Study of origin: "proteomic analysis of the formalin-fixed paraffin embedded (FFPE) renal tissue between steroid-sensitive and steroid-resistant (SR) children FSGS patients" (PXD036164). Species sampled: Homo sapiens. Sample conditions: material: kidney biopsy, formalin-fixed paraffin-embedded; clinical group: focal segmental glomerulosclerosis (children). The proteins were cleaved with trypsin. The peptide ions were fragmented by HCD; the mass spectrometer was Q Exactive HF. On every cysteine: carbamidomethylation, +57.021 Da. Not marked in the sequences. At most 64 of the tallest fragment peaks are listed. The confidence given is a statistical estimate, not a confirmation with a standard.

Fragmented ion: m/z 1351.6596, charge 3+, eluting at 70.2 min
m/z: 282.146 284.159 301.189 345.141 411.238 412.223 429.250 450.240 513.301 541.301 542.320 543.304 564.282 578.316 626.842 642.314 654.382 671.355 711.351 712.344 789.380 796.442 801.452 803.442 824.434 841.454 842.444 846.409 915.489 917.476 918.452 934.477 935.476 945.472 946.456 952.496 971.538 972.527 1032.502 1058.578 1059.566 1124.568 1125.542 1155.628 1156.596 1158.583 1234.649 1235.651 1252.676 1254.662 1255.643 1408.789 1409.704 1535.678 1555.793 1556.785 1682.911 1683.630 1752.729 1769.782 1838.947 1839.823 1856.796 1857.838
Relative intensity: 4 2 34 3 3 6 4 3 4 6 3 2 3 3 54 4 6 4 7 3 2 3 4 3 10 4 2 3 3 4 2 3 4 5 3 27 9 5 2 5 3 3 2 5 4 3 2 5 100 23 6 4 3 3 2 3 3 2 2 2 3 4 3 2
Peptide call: SPVSGILFNNEM(ox)DDFSSPSITNEFGVPPSPANFIQPGK, probability 0.90
PTMs: oxidation on M12; Elemental formula: C181H270N44O60S; Theoretical neutral mass: 4051.9150 Da; Precursor error: +10.4 ppm; Matched intensity: 65%; Bond coverage: 18 of 37; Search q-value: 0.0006; Protein match: Glutathione hydrolase 1 proenzyme (GGT1, P19440); Protein's organism: Homo sapiens; Order taken from the database: S1-V3, S4-I6, N10-E11, M12-D14, F15-S16, P18-F24, G25-V26, P30-A31, N32-F33, P36-K38
Peaks accounted for:
301.19: y(3)+
429.25: y(4)+
542.32: y(5)+
803.44: y(7)+
971.54: y(9)+
1058.58: y(10)+
1155.63: y(11)+
578.32: y(11)++
1252.68: y(12)+
626.84: y(12)++
1408.79: y(14)+
284.16: b(3)+
541.30: b(6)+
654.38: b(7)+
801.45: b(8)+
915.49: b(9)+
1158.58: b(11)+
1535.68: b(14)+
1769.78: b(16)+
1856.80: b(17)+
411.24: y(4)-H2O+
412.22: y(4)-NH3+
1234.65: y(12)-H2O+
1235.65: y(12)-NH3+
1752.73: b(16)-NH3+
282.15: PPS internal
345.14: TNE internal
450.24: PPSPA internal
564.28: PPSPAN internal
642.31: PSITNE internal
671.36: PANFIQ internal